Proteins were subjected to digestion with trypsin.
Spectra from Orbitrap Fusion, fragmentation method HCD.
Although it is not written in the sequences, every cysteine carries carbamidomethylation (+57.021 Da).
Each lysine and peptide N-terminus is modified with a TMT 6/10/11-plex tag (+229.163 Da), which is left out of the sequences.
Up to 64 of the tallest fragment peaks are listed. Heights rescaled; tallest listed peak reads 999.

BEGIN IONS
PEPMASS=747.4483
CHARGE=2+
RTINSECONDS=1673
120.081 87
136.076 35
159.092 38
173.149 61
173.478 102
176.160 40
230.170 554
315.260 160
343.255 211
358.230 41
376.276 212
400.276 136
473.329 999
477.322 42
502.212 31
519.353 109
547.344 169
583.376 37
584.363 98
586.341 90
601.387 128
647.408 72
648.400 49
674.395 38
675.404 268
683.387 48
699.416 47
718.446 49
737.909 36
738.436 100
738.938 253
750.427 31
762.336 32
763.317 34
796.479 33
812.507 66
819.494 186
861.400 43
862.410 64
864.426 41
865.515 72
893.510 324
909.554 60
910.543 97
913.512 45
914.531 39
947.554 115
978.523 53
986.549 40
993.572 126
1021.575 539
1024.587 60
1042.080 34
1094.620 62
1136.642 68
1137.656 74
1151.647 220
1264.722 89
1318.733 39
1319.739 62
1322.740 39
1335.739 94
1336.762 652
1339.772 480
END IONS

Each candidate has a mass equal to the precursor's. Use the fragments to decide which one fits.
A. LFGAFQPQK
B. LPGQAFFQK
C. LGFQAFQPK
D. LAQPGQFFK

C, LGFQAFQPK.

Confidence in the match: 99%
Assigned peaks: [(473.329, "y2"), (230.170, "intact tag"), (1021.575, "b7"), (893.510, "b6"), (675.404, "b4"), (738.938, "precursor-NH3 2+"), (1151.647, "y8"), (376.276, "y1"), (343.255, "b1"), (819.494, "y5"), (547.344, "b3"), (315.260, "a1"), (400.276, "b2"), (601.387, "y3"), (993.572, "a7"), (947.554, "y6"), (519.353, "a3"), (738.436, "precursor-H2O 2+"), (584.363, "y3-NH3"), (120.081, "Imm-F"), (647.408, "a4"), (865.515, "a6"), (1094.620, "y7"), (583.376, "y3-H2O")]
Probably mixed in: QLDLLGYSK, charge 2, m/z 747.95; its peaks: b3 586.341, y5 796.479, b5 812.507, y7 1024.587